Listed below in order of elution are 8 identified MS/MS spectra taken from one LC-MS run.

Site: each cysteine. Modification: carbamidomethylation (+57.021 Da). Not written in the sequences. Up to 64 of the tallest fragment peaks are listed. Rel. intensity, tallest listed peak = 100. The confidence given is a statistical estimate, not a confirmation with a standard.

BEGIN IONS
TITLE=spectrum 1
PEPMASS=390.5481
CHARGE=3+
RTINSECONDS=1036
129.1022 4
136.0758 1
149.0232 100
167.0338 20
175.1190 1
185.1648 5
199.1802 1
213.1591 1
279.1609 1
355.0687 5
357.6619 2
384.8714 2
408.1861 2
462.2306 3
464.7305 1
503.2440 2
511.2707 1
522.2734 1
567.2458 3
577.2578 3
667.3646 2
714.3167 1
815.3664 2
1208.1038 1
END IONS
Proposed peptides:
  KLITHDEASR, probability 0.90
Observed mass: 1168.622 Da
Order taken from the database: K1-L2, E7-S9
Labelled peaks:
y1: 175.1190
y4: 462.2306
y5: 577.2578
y6: 714.3167
y6 2+: 357.6619
y7: 815.3664
y7 2+: 408.1861
y8 2+: 464.7305
prec-NH3 3+: 384.8714

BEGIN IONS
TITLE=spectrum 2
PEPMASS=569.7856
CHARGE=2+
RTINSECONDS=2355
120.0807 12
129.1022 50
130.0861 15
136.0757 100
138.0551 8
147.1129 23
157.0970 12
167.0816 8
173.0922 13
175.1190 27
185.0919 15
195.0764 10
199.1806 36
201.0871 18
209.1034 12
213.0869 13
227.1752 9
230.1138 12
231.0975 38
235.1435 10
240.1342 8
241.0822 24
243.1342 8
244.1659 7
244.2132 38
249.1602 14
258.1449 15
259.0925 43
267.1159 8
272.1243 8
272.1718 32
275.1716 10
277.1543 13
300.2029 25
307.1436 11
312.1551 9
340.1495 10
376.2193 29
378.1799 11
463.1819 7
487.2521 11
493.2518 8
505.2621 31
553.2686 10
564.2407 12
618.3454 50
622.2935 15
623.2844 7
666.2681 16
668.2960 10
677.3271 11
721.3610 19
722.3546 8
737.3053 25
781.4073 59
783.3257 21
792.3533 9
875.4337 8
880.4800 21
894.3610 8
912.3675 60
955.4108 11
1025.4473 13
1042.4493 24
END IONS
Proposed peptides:
  EEVYLETQK, probability 0.99
Observed mass: 1137.557 Da
Order taken from the database: none
Labelled peaks:
y1: 147.1129
y2: 275.1716
y3: 376.2193
y4: 505.2621
y5: 618.3454
y6: 781.4073
y7: 880.4800
b2: 259.0925
y1-H2O: 129.1022
y1-NH3: 130.0861
y2-NH3: 258.1449
y4-H2O: 487.2521
b2-H2O: 241.0822
b3-H2O: 340.1495
a2: 231.0975
imm. Y: 136.0757

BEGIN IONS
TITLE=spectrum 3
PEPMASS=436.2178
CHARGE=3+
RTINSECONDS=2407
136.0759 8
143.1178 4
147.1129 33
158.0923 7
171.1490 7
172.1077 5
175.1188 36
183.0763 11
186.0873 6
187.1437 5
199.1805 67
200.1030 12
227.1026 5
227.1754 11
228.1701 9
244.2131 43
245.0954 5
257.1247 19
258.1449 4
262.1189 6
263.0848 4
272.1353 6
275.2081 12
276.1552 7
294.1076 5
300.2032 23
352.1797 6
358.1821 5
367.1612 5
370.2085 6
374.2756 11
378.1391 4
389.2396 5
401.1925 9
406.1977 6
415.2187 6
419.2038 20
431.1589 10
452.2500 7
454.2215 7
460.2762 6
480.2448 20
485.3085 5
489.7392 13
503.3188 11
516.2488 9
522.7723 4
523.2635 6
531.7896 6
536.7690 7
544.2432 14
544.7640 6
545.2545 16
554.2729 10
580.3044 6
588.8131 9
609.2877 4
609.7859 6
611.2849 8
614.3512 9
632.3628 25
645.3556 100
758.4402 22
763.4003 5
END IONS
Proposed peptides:
  M(+15.99)PEGLMEEVKK, probability 0.99
Observed mass: 1305.632 Da
Order taken from the database: E3-G4
Labelled peaks:
y1: 147.1129
y2: 275.2081
y3: 374.2756
y4: 503.3188
y5: 632.3628
y6: 763.4003
y10 2+: 580.3044
b2: 245.0954
b4: 431.1589
b5: 544.2432
y4-H2O: 485.3085
y5-H2O: 614.3512
y9-H2O 2+: 522.7723
y9-NH3 2+: 523.2635
b4-CH4SO: 367.1612
b5-CH4SO: 480.2448
b6-CH4SO: 611.2849
a5: 516.2488
Probably co-isolated: LIGQALEK, 2+, precursor 436.27. Ions: b2 227.1754, y2 276.1552, y3 389.2396, y4 460.2762, y6 645.3556, y7 758.4402

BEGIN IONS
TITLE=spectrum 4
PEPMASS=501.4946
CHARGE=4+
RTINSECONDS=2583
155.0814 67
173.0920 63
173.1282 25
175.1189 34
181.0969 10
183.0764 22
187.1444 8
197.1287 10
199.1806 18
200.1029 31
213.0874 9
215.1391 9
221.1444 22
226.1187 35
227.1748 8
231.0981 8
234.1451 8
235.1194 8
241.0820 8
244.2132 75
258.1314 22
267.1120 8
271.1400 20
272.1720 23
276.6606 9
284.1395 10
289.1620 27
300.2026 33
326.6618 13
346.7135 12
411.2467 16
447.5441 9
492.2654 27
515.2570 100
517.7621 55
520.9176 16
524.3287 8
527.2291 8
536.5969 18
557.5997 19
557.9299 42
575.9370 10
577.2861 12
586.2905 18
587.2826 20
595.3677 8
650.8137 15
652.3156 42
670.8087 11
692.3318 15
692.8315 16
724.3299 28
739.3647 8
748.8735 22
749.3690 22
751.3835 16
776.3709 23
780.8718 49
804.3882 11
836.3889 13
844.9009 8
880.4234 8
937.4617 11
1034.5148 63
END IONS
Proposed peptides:
  ATAAQLM(+15.99)EHPWVHPENR, probability 0.99
Observed mass: 2001.949 Da
Order taken from the database: A1-T2, P14-E15
Labelled peaks:
y1: 175.1189
y2: 289.1620
y4: 515.2570
y4 2+: 258.1314
y5: 652.3156
y5 2+: 326.6618
y6: 751.3835
y7: 937.4617
y8: 1034.5148
y8 2+: 517.7621
y9 2+: 586.2905
y10 2+: 650.8137
y11 2+: 724.3299
y12 2+: 780.8718
y12 3+: 520.9176
y13 2+: 844.9009
y14 2+: 880.4234
y14 3+: 587.2826
b2: 173.0920
y9-H2O 2+: 577.2861
y11-CH4SO 2+: 692.3318
y12-CH4SO 2+: 748.8735
y13-NH3 2+: 836.3889
b2-H2O: 155.0814
b3-H2O: 226.1187
AQ internal: 200.1029
HP internal: 235.1194
AAQ internal: 271.1400
PW internal: 284.1395
LM(+15.99)EH internal: 527.2291
y11-CH4SO 2+ M+1: 692.8315
y12-CH4SO 2+ M+1: 749.3690

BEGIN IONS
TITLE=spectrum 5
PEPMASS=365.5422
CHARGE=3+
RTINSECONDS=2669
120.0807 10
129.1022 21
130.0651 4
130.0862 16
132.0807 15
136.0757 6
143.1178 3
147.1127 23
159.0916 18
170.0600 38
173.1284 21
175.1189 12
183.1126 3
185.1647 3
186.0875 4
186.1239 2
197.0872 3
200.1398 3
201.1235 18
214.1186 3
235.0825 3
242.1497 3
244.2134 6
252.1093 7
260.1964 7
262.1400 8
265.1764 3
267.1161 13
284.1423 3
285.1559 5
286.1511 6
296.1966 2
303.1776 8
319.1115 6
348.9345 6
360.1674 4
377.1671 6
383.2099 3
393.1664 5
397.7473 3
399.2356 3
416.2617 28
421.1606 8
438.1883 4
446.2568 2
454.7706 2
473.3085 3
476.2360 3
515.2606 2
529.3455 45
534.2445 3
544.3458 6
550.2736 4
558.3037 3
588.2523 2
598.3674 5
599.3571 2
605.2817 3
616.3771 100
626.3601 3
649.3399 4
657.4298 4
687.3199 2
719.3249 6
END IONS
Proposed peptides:
  WNHIANVIK, probability 0.99
Observed mass: 1093.605 Da
Order taken from the database: N6-V7
Labelled peaks:
y1: 147.1127
y2: 260.1964
y4: 473.3085
y5: 544.3458
y6: 657.4298
y7 2+: 397.7473
y8 2+: 454.7706
b3: 438.1883
y1-H2O: 129.1022
y1-NH3: 130.0862
y8-NH3 2+: 446.2568
b3-NH3: 421.1606
b4-NH3: 534.2445
b5-NH3: 605.2817
b6-NH3: 719.3249
b6-NH3 2+: 360.1674
imm. W: 159.0916

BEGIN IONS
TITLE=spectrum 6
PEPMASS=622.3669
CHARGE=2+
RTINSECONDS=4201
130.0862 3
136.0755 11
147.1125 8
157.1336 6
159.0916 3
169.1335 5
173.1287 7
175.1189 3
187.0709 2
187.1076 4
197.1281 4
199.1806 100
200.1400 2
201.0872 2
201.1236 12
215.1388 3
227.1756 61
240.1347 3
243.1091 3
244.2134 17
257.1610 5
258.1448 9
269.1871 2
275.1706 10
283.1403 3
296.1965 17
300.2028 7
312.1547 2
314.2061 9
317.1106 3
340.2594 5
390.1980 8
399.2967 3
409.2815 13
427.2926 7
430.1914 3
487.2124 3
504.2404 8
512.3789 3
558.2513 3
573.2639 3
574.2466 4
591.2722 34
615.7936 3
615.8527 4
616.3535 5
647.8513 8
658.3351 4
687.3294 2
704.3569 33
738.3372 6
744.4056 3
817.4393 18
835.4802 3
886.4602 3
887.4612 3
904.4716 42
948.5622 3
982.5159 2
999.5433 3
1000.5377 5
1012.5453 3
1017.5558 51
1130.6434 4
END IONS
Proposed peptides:
  LILSLLSNDQK, probability 0.99
Observed mass: 1242.719 Da
Order taken from the database: none
Labelled peaks:
y1: 147.1125
y2: 275.1706
y3: 390.1980
y4: 504.2404
y5: 591.2722
y6: 704.3569
y7: 817.4393
y8: 904.4716
y9: 1017.5558
y10: 1130.6434
b2: 227.1756
b3: 340.2594
b4: 427.2926
y1-NH3: 130.0862
y2-H2O: 257.1610
y2-NH3: 258.1448
y4-NH3: 487.2124
y5-H2O: 573.2639
y5-NH3: 574.2466
y6-NH3: 687.3294
y8-H2O: 886.4602
y9-H2O: 999.5433
y9-NH3: 1000.5377
b4-H2O: 409.2815
a2: 199.1806
a4: 399.2967
LS-CO internal: 173.1287
LS internal: 201.1236
ILS-H2O internal: 296.1965
ILS internal: 314.2061
SND internal: 317.1106
LSND internal: 430.1914

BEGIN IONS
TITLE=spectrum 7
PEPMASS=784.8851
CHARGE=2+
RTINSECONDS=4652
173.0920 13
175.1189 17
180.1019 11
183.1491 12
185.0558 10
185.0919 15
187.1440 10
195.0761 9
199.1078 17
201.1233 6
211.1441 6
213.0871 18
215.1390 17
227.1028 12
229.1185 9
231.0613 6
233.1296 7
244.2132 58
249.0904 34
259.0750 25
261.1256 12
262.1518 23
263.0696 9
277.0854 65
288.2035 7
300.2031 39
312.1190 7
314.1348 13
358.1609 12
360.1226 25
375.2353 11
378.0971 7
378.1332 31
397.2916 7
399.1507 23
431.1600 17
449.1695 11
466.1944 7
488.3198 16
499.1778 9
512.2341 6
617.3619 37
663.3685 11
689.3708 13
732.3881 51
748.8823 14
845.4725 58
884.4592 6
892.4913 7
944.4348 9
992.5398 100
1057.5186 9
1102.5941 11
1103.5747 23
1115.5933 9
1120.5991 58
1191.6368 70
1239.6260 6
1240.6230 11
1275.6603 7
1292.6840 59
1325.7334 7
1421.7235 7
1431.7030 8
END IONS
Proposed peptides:
  M(+15.99)ETAQFIDELISR, probability 0.99
Observed mass: 1567.756 Da
Order taken from the database: none
Labelled peaks:
y1: 175.1189
y2: 262.1518
y3: 375.2353
y4: 488.3198
y5: 617.3619
y6: 732.3881
y7: 845.4725
y8: 992.5398
y9: 1120.5991
y10: 1191.6368
y11: 1292.6840
y12: 1421.7235
b2: 277.0854
b3: 378.1332
b4: 449.1695
y9-H2O: 1102.5941
y9-NH3: 1103.5747
y11-NH3: 1275.6603
b2-CH4SO: 213.0871
b2-H2O: 259.0750
b3-CH4SO: 314.1348
b3-H2O: 360.1226
b4-H2O: 431.1600
a2: 249.0904
TA internal: 173.0920
IS internal: 201.1233
ID internal: 229.1185
IDE internal: 358.1609

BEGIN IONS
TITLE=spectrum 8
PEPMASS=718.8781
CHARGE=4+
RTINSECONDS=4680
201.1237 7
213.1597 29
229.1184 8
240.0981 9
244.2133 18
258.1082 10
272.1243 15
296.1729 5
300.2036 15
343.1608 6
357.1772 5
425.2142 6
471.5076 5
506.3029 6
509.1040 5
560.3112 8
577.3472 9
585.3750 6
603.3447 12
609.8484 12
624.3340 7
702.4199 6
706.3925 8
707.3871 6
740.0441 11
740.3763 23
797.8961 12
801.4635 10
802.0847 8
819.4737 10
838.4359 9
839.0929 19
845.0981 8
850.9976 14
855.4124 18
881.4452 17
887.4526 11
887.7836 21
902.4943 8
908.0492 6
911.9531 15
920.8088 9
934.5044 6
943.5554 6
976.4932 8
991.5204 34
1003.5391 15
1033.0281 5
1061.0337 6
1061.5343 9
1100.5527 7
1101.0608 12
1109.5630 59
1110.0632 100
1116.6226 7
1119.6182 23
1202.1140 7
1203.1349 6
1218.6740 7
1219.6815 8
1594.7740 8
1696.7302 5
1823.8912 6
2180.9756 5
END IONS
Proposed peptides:
  LVEQGKPGLQLDCSEVKGDLEAFLAR, probability 0.99
Observed mass: 2871.483 Da
Order taken from the database: L1-V2, E3-Q4, G5-K6, G8-Q10, C13-E15, F23-R26
Labelled peaks:
y4: 506.3029
y5: 577.3472
y6: 706.3925
y7: 819.4737
y8: 934.5044
y9: 991.5204
y10: 1119.6182
y10 2+: 560.3112
y11: 1218.6740
y11 2+: 609.8484
y14: 1594.7740
y14 2+: 797.8961
y15 2+: 855.4124
y16 2+: 911.9531
y19 2+: 1061.0337
y20 2+: 1109.5630
y20 3+: 740.0441
y22 2+: 1202.1140
y24 3+: 887.4526
b2: 213.1597
y7-H2O: 801.4635
y20-H2O 2+: 1100.5527
y20-NH3 2+: 1101.0608
VE-CO internal: 201.1237
VE internal: 229.1184
EQ-H2O internal: 240.0981
EQ internal: 258.1082
VEQ internal: 357.1772
PGLQLD internal: 624.3340
y20 3+ M+1: 740.3763
y24 3+ M+1: 887.7836
y19 2+ M+1: 1061.5343
y20 2+ M+1: 1110.0632
y11 M+1: 1219.6815

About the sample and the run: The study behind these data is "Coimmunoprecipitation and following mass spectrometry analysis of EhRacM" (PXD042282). Material from Entamoeba histolytica HM-1:IMSS was analysed. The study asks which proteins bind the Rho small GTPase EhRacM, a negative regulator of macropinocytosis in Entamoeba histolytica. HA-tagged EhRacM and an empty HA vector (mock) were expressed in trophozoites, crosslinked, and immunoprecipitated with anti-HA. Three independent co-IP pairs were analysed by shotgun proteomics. DSP crosslinking, anti-HA agarose immunoprecipitation, HA-peptide elution; SP3 cleanup, reduction/alkylation, on-bead trypsin digestion; nanoLC C18 reverse-phase, Orbitrap Fusion Lumos DDA with HCD; Mascot/Scaffold search. Sample details: strain: HM-1:IMSS; material: trophozoites; genotype: empty vector (pEhEx-HA mock); treatment: DSP crosslinking; medium: BIS medium; extract: anti-HA co-immunoprecipitation eluate. Digested with trypsin. Which instrument? Orbitrap Fusion Lumos.